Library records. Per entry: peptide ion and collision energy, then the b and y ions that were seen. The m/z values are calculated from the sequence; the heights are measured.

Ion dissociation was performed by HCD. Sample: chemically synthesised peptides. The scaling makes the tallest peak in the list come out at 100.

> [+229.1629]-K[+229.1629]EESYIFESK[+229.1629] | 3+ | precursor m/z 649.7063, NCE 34
294.218	4	b1^2
358.739	12	b2^2
370.213	2	y4^2
376.276	15	y1
423.260	29	b3^2
463.308	47	y2
466.776	39	b4^2
548.308	100	b5^2
587.428	2	b1
592.350	41	y3
604.850	82	b6^2
678.384	27	b7^2
716.471	2	b2
739.419	63	y4
742.906	21	b8^2
786.422	4	b9^2
845.513	3	b3
852.503	13	y5
932.545	4	b4
1015.566	3	y6
1095.609	6	b5
1102.598	3	y7
1208.693	3	b6
1231.641	1	y8

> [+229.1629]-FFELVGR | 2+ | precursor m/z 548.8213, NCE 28
175.119	100	y1
232.140	19	y2
331.209	14	y3
377.239	58	b1
444.293	92	y4
573.336	17	y5
653.350	100	b3
720.404	43	y6
766.434	68	b4
865.502	59	b5
922.524	41	b6

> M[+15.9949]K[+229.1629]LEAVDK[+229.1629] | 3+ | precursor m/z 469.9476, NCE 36
246.155	2	y2^2
253.154	11	b2^2
309.696	48	b3^2
374.217	6	b4^2
376.276	72	y1
409.736	3	b5^2
491.303	100	y2
505.301	74	b2
590.371	52	y3
618.385	6	b3
630.900	4	y7^2
661.408	53	y4
747.427	6	b4
790.451	19	y5
818.464	4	b5
903.535	2	y6

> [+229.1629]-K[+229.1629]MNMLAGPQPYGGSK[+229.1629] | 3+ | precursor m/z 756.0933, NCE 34
294.218	3	b1^2
359.738	5	b2^2
376.276	20	y1
416.759	53	b3^2
419.237	8	y6^2
463.308	13	y2
482.280	62	b4^2
520.329	20	y3
538.822	53	b5^2
574.340	40	b6^2
577.351	70	y4
587.428	17	b1
602.851	43	b7^2
651.377	3	b8^2
715.407	11	b9^2
718.469	6	b2
740.414	38	y5
832.512	27	b3
837.467	100	y6
963.552	31	b4
965.525	7	y7
1062.578	4	y8
1076.636	24	b5
1147.673	18	b6
1190.637	4	y10
1204.695	18	b7
1429.806	4	b9

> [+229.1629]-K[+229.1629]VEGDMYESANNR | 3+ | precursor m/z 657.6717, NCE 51
175.119	25	y1
289.162	6	y2
294.218	9	b1^2
343.752	2	b2^2
403.205	3	y3
408.273	7	b3^2
436.784	3	b4^2
474.242	5	y4
494.297	100	b5^2
559.818	11	b6^2
561.274	12	y5
587.428	6	b1
641.349	3	b7^2
686.497	1	b2
690.317	3	y6
705.871	3	b8^2
815.539	2	b3
853.380	2	y7
872.561	1	b4
984.420	6	y8
987.588	10	b5
1118.628	2	b6
1156.469	1	y10

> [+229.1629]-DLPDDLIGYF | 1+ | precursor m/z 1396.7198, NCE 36
345.197	69	b1
458.281	33	b2
555.334	2	b3
670.361	19	b4
785.388	100	b5
898.472	17	b6
1011.556	4	b7
1068.578	4	b8

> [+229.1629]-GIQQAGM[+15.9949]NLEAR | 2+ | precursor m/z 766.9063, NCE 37
175.119	54	y1
246.156	100	y2
287.192	57	b1
375.199	8	y3
400.276	53	b2
488.283	12	y4
528.334	64	b3
602.326	22	y5
656.393	69	b4
727.430	49	b5
784.451	39	b6
806.383	3	y7
877.420	2	y8
931.487	4	b7
1045.530	4	b8
1287.656	2	b10

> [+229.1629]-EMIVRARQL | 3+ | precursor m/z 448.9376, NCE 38
132.102	11	y1
260.160	2	y2
322.204	2	y5^2
359.213	96	b1
371.738	4	y6^2
416.262	8	y3
428.280	2	y7^2
429.757	15	b5^2
465.276	9	b6^2
487.299	23	y4
490.253	100	b2
493.800	10	y8^2
543.326	10	b7^2
603.337	36	b3
702.406	4	b4

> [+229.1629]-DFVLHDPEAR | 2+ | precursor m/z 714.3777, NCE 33
175.119	8	y1
246.156	25	y2
345.197	9	b1
472.251	100	y4
478.756	5	b6^2
492.266	9	b2
587.278	2	y5
591.334	18	b3
591.803	2	b8^2
627.322	1	b9^2
704.418	16	b4
724.337	3	y6
837.421	3	y7
841.477	5	b5
936.490	2	y8
956.504	54	b6
1083.558	4	y9
1182.599	3	b8
1253.636	1	b9

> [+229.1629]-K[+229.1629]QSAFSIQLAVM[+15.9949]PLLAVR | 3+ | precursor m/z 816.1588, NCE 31
175.119	2	y1
345.224	1	y3
437.282	2	b4^2
510.816	4	b5^2
554.332	11	b6^2
610.874	10	b7^2
668.445	10	y6
674.903	27	b8^2
731.445	18	b9^2
766.964	18	b10^2
802.519	2	b3
816.498	100	b11^2
890.016	4	b12^2
914.549	4	y8
985.586	7	y9
1098.670	4	y10
1107.656	2	b6
1220.740	2	b7
1226.729	3	y11
1348.799	1	b8

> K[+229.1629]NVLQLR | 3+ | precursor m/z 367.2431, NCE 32
175.119	43	y1
236.658	2	b2^2
288.203	17	y2
416.262	63	y3
472.308	100	b2
529.346	58	y4
571.377	24	b3
628.414	9	y5

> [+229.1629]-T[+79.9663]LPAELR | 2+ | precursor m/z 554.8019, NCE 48
175.119	100	y1
288.203	88	y2
293.171	3	y5^2
411.184	6	b1
417.246	5	y3
488.283	9	y4
524.268	5	b2
585.336	43	y5
698.420	11	y6

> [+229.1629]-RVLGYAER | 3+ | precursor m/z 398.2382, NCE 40
175.119	100	y1
193.639	41	b1^2
243.174	4	b2^2
299.716	3	b3^2
304.162	13	y2
328.226	23	b4^2
375.199	41	y3
386.271	8	b1
409.758	18	b5^2
445.276	6	b6^2
485.340	2	b2
509.798	3	b7^2
538.262	19	y4
595.283	58	y5
598.424	1	b3
655.445	12	b4
708.367	19	y6
807.436	11	y7
818.509	7	b5
889.546	1	b6